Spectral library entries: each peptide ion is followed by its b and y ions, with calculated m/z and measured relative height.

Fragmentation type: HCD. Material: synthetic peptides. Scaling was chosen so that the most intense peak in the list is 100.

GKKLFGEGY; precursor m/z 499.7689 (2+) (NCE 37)
[182.081,100%] <y1>
[186.124,24%] <b2>
[239.103,66%] <y2>
[314.219,8%] <b3>
[368.145,2%] <y3>
[380.721,2%] <b7²⁺>
[409.232,4%] <b8²⁺>
[425.167,3%] <y4>
[427.303,17%] <b4>
[572.235,4%] <y5>
[574.371,14%] <b5>
[631.393,6%] <b6>
[760.435,10%] <b7>
[813.414,18%] <y7>
[817.457,7%] <b8>

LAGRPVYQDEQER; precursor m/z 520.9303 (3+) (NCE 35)
[175.119,12%] <y1>
[185.128,10%] <b2>
[242.150,2%] <b3>
[304.162,2%] <y2>
[398.251,2%] <b4>
[432.220,7%] <y3>
[561.263,18%] <y4>
[594.372,11%] <b6>
[660.321,5%] <y10²⁺>
[676.290,23%] <y5>
[688.831,71%] <y11²⁺>
[724.350,100%] <y12²⁺>
[757.436,9%] <b7>
[804.348,9%] <y6>
[967.412,4%] <y7>
[1163.533,4%] <y9>

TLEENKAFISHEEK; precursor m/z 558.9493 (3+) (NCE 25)
[147.113,1%] <y1>
[215.139,16%] <b2>
[276.155,3%] <y2>
[315.148,2%] <y5²⁺>
[344.182,2%] <b3>
[371.690,1%] <y6²⁺>
[393.703,1%] <b7²⁺>
[405.198,1%] <y3>
[445.224,1%] <y7²⁺>
[467.237,1%] <b8²⁺>
[542.257,2%] <y4>
[544.790,1%] <y9²⁺>
[601.812,5%] <y10²⁺>
[629.289,9%] <y5>
[635.825,1%] <b11²⁺>
[666.333,12%] <y11²⁺>
[700.346,6%] <b12²⁺>
[715.362,1%] <b6>
[730.854,100%] <y12²⁺>
[742.373,5%] <y6>
[764.868,3%] <b13²⁺>
[786.399,3%] <b7>
[787.396,9%] <y13²⁺>
[889.441,4%] <y7>
[933.468,4%] <b8>
[960.479,3%] <y8>

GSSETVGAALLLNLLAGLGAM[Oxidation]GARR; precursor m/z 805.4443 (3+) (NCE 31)
[145.061,3%] <b2>
[175.119,11%] <y1>
[361.135,3%] <b4>
[459.279,2%] <y4>
[462.183,5%] <b5>
[658.367,4%] <y13²⁺>
[689.310,2%] <b8>
[714.909,8%] <y14²⁺>
[771.451,11%] <y15²⁺>
[827.993,16%] <y16²⁺>
[863.511,25%] <y17²⁺>
[899.030,15%] <y18²⁺>
[927.541,100%] <y19²⁺>
[977.075,29%] <y20²⁺>
[1027.599,24%] <y21²⁺>
[1092.120,6%] <y22²⁺>
[1135.636,3%] <y23²⁺>

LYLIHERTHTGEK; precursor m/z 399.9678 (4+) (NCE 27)
[147.113,34%] <y1>
[277.155,30%] <b2>
[333.177,6%] <y3>
[365.516,32%] <y9³⁺>
[403.211,19%] <y10³⁺>
[434.225,8%] <y4>
[440.905,55%] <y11³⁺>
[441.239,24%] <b11³⁺>
[479.241,18%] <y8²⁺>
[495.260,73%] <y12³⁺>
[547.771,99%] <y9²⁺>
[571.283,4%] <y5>
[604.313,100%] <y10²⁺>
[660.855,22%] <y11²⁺>
[661.354,9%] <b11²⁺>
[957.475,4%] <y8>

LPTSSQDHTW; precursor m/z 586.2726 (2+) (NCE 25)
[205.097,3%] <y1>
[211.144,12%] <b2>
[306.145,10%] <y2>
[312.192,5%] <b3>
[399.224,2%] <b4>
[433.704,4%] <b8²⁺>
[443.204,3%] <y3>
[481.204,5%] <y8²⁺>
[484.228,21%] <b9²⁺>
[486.256,1%] <b5>
[529.731,100%] <y9²⁺>
[558.231,2%] <y4>
[614.314,1%] <b6>
[686.289,2%] <y5>
[729.341,2%] <b7>
[773.321,7%] <y6>
[860.353,13%] <y7>
[866.400,7%] <b8>
[961.401,28%] <y8>
[967.448,2%] <b9>
[1058.454,10%] <y9>

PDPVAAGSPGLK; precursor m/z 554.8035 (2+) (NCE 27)
[147.113,1%] <y1>
[213.087,27%] <b2>
[310.140,4%] <b3>
[400.237,1%] <y9²⁺>
[409.208,7%] <b4>
[414.271,6%] <y4>
[448.764,100%] <y10²⁺>
[480.245,6%] <b5>
[501.303,1%] <y5>
[506.277,5%] <y11²⁺>
[551.282,3%] <b6>
[558.325,12%] <y6>
[608.304,1%] <b7>
[629.362,18%] <y7>
[695.336,1%] <b8>
[700.399,46%] <y8>
[799.467,9%] <y9>
[849.410,1%] <b10>
[896.520,43%] <y10>
[1011.547,7%] <y11>

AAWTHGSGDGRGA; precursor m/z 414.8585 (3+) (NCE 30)
[143.081,21%] <b2>
[147.076,2%] <y2>
[238.117,1%] <y5²⁺>
[303.178,1%] <y3>
[329.161,1%] <b3>
[356.164,1%] <b7²⁺>
[360.199,37%] <y4>
[384.675,1%] <b8²⁺>
[407.184,100%] <y9²⁺>
[457.707,38%] <y10²⁺>
[475.226,4%] <y5>
[532.247,12%] <y6>
[550.747,18%] <y11²⁺>
[577.260,3%] <b12²⁺>
[586.266,13%] <y12²⁺>
[619.279,20%] <y7>
[676.301,90%] <y8>
[813.360,25%] <y9>
[914.407,9%] <y10>